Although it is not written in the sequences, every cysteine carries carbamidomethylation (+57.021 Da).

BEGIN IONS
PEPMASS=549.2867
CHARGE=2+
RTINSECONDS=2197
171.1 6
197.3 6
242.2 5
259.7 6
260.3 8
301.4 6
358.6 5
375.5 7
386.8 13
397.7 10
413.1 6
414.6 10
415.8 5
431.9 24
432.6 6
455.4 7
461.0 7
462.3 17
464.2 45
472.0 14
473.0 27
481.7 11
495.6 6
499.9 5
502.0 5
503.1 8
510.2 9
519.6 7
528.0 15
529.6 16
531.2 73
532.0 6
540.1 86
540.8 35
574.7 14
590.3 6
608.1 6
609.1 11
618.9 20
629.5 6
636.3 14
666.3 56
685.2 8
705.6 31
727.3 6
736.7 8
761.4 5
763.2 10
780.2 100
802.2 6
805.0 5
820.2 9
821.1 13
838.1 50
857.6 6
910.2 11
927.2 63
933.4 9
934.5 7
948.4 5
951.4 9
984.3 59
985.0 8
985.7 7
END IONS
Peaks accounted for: 171.1: b2 | 431.9: b4 | 462.3: y4 | 464.2: y8++ | 472.0: b5-NH3 | 540.1: precursor-H2O++ | 608.1: a6 | 609.1: y5 | 636.3: b6 | 666.3: y6 | 763.2: y7-NH3 | 780.2: y7 | 820.2: b8-H2O | 821.1: b8-NH3 | 838.1: b8 | 910.2: y8-NH3 | 927.2: y8 | 951.4: b9 | 984.3: y9
Candidate sequences:
  LGFNGFSDLK | 0.99
PTMs: none; Explained intensity: 55%; Cleavages seen: 8 of 9; Precursor neutral mass: 1096.559 Da; Order not shown by the fragments: S7-D8

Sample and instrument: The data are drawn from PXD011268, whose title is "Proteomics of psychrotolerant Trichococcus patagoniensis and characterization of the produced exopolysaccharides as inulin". Sample source (organism): Trichococcus patagoniensis. Conditions of this sample: strain: DSM 18806T; material: cells; treatment: growth at 30 °C; extract: French press lysate, in-gel tryptic digest; fraction: gel slice c. The sample was digested using trypsin. Fragmentation by CID; spectra measured on LTQ Orbitrap. Fragment m/z values are accurate only to about 0.5.